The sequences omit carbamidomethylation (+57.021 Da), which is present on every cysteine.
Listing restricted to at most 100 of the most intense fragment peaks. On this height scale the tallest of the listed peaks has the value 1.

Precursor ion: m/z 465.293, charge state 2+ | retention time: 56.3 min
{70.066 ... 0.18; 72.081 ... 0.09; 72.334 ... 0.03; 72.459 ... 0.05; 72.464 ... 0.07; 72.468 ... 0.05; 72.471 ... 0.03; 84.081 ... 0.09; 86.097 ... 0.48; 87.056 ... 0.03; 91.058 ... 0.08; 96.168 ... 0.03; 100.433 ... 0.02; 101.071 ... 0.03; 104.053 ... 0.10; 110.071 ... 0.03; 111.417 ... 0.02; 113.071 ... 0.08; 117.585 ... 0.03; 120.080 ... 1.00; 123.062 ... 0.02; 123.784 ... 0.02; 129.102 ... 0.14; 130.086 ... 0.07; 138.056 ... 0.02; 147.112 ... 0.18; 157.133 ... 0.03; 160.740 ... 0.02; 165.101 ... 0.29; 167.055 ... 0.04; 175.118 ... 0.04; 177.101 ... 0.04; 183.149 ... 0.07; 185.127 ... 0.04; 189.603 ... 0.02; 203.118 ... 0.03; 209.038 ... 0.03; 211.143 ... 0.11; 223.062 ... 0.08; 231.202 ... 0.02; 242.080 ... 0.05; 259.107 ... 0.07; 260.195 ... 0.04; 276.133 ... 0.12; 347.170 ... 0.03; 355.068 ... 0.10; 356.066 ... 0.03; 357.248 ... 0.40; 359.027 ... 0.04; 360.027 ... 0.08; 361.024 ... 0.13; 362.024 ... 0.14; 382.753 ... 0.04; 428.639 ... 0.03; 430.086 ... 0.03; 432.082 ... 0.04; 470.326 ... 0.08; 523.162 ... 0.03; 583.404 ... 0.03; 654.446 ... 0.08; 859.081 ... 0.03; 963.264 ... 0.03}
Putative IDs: {"FQAILPLK": "99%"}
Calculated mass: 928.5746 Da | Intensity explained: 59% | Protein match: DNA gyrase subunit B (gyrB, A0A0K2G792) | Protein positions: 448-455 | Precursor neutral mass: 928.571 Da | Residues whose order the peaks leave open: F1-Q2
Annotated peaks: y1 (147.11) | y2 (260.20) | y3 (357.25) | y4 (470.33) | y6 (654.45) | b2 (276.13) | b3 (347.17) | y1-H2O (129.10) | y1-NH3 (130.09) | b2-NH3 (259.11) | internal-AI-CO (157.13) | internal-LP-CO (183.15) | internal-AI (185.13) | internal-LP (211.14) | imm. P (70.07) | imm. K-NH3 (84.08) | imm. L/I (86.10) | imm. Q (101.07) | imm. F (120.08)

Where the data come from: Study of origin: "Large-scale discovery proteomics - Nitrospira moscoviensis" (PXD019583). Biological source: Nitrospira moscoviensis. The sample: run type: fraction series; strain: M-1; genome: NZ_CP011801.1; material: cells; medium: NOB mineral salts medium with nitrite; setting: membrane bioreactor, steady state; extract: soluble protein fraction, high pH reversed-phase fractionated; fraction: high pH fraction 7. Cleaved with trypsin. Spectra from Q Exactive.